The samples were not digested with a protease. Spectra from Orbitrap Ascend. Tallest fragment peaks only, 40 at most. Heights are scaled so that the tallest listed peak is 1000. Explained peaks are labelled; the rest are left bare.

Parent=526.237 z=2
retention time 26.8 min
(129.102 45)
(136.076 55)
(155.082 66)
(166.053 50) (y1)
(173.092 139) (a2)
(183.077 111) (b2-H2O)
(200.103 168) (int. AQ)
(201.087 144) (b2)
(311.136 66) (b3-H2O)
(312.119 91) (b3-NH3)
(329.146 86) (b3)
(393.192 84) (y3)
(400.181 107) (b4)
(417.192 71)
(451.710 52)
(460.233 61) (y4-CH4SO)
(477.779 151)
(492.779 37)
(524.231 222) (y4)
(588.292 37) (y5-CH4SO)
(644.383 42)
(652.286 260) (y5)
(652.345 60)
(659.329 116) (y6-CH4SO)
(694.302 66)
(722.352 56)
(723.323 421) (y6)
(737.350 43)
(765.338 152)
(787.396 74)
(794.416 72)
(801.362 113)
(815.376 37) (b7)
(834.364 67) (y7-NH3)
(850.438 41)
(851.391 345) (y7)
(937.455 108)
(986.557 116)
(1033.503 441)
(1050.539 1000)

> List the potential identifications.
- (+42.01)-SAQAQMRAM(+15.99) [0.95]

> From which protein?
Putative RNA-binding protein Luc7-like 2 (LUC7L2, Q9Y383), residues 2 to 10.

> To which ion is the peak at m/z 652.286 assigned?
The identity of the m/z 652.286 peak is y5: the last 5 residues (QMRAM), charge 1+.